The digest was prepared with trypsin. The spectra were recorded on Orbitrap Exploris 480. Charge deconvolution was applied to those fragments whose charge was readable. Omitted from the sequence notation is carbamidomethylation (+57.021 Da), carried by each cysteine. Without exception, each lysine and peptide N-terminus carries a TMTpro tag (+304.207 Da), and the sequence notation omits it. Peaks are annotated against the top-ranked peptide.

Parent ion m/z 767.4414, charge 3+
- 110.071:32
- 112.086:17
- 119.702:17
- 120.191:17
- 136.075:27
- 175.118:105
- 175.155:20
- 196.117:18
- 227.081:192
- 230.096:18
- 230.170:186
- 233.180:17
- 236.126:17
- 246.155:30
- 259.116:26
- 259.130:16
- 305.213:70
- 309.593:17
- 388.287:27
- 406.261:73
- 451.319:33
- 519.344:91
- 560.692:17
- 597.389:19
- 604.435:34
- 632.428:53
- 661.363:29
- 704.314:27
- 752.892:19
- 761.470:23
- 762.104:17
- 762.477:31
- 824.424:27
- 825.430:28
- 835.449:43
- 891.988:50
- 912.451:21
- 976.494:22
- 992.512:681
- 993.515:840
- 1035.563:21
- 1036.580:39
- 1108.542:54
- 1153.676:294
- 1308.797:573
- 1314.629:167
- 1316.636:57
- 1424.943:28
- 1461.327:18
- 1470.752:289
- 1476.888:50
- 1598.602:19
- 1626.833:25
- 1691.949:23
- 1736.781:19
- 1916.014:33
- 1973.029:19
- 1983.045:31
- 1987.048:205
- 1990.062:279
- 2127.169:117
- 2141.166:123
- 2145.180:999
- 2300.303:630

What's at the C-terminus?
R (arginine).

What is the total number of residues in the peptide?
15 amino acid residues.

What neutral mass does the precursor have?
With 1.00728 as the proton mass, (m/z − 1.00728) × 3 = 2299.302 Da.

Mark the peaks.
R-NH3 immonium	112.086
Y immonium	136.075
y1	175.118
y2	246.155
cleaved tag	305.213
b1	406.261
b2	519.344
b5(2+)	597.389
a3	604.435
b3	632.428
y6	661.363
b4	761.470
y7	824.424
y7 isotope	825.430
y9	992.512
y9 isotope	993.515
b6	1308.797
b8	1476.888
parent	2300.303

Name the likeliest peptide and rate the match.
TLIEKDPAYSQVTAR
Confidence: 0.99

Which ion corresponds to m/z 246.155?
The m/z 246.155 peak is y2, meaning the last 2 residues (AR), charge 1+.

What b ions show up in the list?
b1, b2, b3, b4, b5, b6 and b8.

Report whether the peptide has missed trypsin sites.
1, on the C-terminal side of K5.